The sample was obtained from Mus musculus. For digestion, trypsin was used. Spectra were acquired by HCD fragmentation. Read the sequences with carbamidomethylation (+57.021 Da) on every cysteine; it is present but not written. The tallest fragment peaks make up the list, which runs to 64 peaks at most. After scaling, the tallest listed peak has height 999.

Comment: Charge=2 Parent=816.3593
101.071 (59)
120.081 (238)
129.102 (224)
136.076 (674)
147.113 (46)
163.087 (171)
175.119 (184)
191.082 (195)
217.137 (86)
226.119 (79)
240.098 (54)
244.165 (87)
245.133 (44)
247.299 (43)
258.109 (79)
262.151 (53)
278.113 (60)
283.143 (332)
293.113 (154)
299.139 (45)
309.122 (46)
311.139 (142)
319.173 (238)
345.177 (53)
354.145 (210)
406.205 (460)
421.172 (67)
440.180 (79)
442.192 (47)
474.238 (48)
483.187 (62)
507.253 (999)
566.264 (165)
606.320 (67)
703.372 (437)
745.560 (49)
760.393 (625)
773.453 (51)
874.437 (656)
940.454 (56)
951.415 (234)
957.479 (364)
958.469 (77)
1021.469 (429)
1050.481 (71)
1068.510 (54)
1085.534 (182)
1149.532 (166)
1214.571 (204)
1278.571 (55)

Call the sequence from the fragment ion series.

Precursor m/z 816.3593 at 2+ works out to 1630.704 Da neutral mass.

y-ion ladder, read starting at the C-terminus, from H2O plus a proton (19.018):
y1 175.119: +156.101 = R
y2 262.151: +87.032 = S
y3 319.173: +57.022 = G
y4 406.205: +87.032 = S
y5 507.253: +101.048 = T
y6 606.320: +99.067 = V
y7 703.372: +97.052 = P
y8 760.393: +57.021 = G
y9 874.437: +114.044 = N
y10 1021.469: +147.032 = M(+15.99)
y11 1149.532: +128.063 = Q
y12 1278.571: +129.039 = E
From the final y ion to the whole peptide (MH+): 353.14 = a gap, not read here

Start at 1.007 (a proton) and follow the b series from the N-terminus:
b1 191.082: +190.075 = F with the terminal +43.01
b2 354.145: +163.063 = Y
b3 483.187: +129.042 = E

The peptide (carb)-FYEQM(ox)NGPVTSGSR is the match, with a theoretical mass of 1630.705 Da.

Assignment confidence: 0.90
Peak identities: 175.119 -> y1 | 262.151 -> y2 | 319.173 -> y3 | 406.205 -> y4 | 507.253 -> y5 | 606.320 -> y6 | 703.372 -> y7 | 760.393 -> y8 | 874.437 -> y9 | 1021.469 -> y10 | 1149.532 -> y11 | 1278.571 -> y12 | 191.082 -> b1 | 354.145 -> b2 | 483.187 -> b3 | 957.479 -> y10-CH4SO | 1085.534 -> y11-CH4SO | 566.264 -> y11-H2O 2+ | 1214.571 -> y12-CH4SO | 163.087 -> a1 | 240.098 -> internal EQ-H2O | 258.109 -> internal EQ | 293.113 -> internal YE | 345.177 -> internal VTSG | 421.172 -> internal YEQ | 101.071 -> immonium Q | 120.081 -> immonium F | 136.076 -> immonium Y